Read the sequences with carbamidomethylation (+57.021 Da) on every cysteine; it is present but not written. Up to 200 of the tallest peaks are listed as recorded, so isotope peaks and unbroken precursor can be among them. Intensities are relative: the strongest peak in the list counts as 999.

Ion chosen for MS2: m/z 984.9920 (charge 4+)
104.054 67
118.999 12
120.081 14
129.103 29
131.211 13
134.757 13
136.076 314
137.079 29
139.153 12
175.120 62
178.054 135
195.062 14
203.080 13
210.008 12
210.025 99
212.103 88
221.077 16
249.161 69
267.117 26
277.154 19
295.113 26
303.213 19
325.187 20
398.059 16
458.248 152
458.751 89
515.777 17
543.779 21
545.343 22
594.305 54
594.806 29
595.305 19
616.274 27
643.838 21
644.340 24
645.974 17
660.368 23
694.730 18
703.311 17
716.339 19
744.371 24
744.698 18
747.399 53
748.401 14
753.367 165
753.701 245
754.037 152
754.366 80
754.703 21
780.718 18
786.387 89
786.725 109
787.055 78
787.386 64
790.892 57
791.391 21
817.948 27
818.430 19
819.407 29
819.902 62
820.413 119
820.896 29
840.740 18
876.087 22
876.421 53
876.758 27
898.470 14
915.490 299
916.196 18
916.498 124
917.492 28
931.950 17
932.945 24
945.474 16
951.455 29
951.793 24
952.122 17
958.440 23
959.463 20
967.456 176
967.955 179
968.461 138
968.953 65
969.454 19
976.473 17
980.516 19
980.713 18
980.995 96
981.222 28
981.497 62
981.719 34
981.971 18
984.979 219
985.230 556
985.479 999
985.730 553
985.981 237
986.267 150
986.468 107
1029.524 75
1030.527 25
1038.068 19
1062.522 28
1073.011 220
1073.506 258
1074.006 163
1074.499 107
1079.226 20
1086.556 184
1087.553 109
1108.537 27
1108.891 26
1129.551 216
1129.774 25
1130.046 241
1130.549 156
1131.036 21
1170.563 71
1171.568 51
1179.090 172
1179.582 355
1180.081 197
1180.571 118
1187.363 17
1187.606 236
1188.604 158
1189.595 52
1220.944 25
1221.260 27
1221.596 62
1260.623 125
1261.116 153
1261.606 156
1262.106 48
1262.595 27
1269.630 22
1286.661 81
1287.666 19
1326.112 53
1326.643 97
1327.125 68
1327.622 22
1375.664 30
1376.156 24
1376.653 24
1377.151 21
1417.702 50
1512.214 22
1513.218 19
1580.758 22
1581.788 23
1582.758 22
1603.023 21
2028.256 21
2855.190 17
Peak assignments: imm M (104.054), imm F (120.081), imm Y (136.076), imm Y M+1 (137.079), y1 (175.120), int(PN) (212.103), a2 (249.161), int(YM-28) (267.117), b2 (277.154), int(YM) (295.113), y2 (303.213), int(PNL) (325.187), y8^2+ (458.248), y8^2+ M+1 (458.751), y10^2+ (543.779), y4 (545.343), y11^2+ (594.305), y11^2+ M+1 (594.806), y11^2+ M+2 (595.305), b5 (616.274), y12^2+ (643.838), y12^2+ M+1 (644.340), y5 (660.368), b6 (703.311), b13-18^2+ (716.339), y6 (747.399), y6 M+1 (748.401), b20^3+ (753.367), b20^3+ M+1 (753.701), b20^3+ M+2 (754.037), b20^3+ M+3 (754.366), b21^3+ (786.387), b21^3+ M+1 (786.725), b21^3+ M+2 (787.055), b21^3+ M+3 (787.386), y14^2+ (790.892), y14^2+ M+1 (791.391), y7 (818.430), b22^3+ (840.740), y8-17 (898.470), y8 (915.490), y8 M+1 (916.498), b16^2+ (931.950), y17-17^2+ (945.474), b17-18^2+ (958.440), b17^2+ (967.456), b17^2+ M+1 (967.955), b17^2+ M+2 (968.461), p-17^4+ (980.713), p^4+ (984.979), p^4+ M+1 (985.230), p^4+ M+2 (985.479), p^4+ M+3 (985.730), y9 (1029.524), y9 M+1 (1030.527), b9 (1062.522), b19^2+ (1073.011), b19^2+ M+1 (1073.506), b19^2+ M+2 (1074.006), b19^2+ M+3 (1074.499), y10 (1086.556), y10 M+1 (1087.553), b20^2+ (1129.551), b20^2+ M+1 (1130.046), b20^2+ M+2 (1130.549), y11-17 (1170.563), y11-17 M+1 (1171.568), b21^2+ (1179.090), b21^2+ M+1 (1179.582), b21^2+ M+2 (1180.081), y11 (1187.606), y11 M+1 (1188.604), y33^3+ (1220.944), b22^2+ (1260.623), b22^2+ M+1 (1261.116), y12-17 (1269.630), y12 (1286.661), y12 M+1 (1287.666), b23^2+ (1326.112), b24^2+ (1375.664), b24^2+ M+1 (1376.156), b24^2+ M+2 (1376.653), b24^2+ M+3 (1377.151), y13 (1417.702), y14 (1580.758)
Top hit: YLSDHSFLVSQGDREQAPNLVYMVTGNPASDEIKR (almost certain, 99%)
Modifications: none | Chemical formula: C171H266N48O57S | Mass error: +7.0 ppm | Backbone bonds with an ion: 21 of 34

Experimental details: The sample analysed here came from Homo sapiens. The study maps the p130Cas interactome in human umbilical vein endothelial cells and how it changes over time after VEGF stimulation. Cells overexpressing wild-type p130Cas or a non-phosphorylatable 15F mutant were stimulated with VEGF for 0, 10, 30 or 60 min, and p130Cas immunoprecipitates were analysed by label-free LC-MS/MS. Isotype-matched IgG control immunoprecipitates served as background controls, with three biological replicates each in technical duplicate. The protease used was trypsin. Fragmentation by HCD.